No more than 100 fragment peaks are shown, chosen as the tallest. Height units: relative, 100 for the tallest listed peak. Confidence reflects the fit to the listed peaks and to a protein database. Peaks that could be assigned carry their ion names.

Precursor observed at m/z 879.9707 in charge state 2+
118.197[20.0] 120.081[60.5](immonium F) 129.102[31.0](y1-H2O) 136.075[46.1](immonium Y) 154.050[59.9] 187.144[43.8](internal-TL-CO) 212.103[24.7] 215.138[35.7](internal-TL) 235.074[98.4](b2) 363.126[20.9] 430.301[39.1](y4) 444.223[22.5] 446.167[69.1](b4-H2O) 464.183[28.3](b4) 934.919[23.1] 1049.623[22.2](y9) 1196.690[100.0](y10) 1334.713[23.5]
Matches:
#1 SM[Oxidation]QTVFYETLLALVK: 90%
Modified residues: oxidation on M2
Chemical formula: C81H131N17O24S
Calculated monoisotopic mass: 1757.9274 Da
Mass error: -0.3 ppm
Bonds covered: 5 of 14
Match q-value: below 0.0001
Protein: Isoleucine--tRNA ligase (ileS, Q45477)
Taxon: Bacillus subtilis
Observed mass: 1757.927 Da

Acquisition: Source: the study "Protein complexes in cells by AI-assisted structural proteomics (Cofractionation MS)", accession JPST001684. The sample derives from Bacillus subtilis subsp. subtilis str. 168. Recorded for this sample: strain: 168. Enzyme used for proteolysis: trypsin. The spectra were recorded on Q Exactive.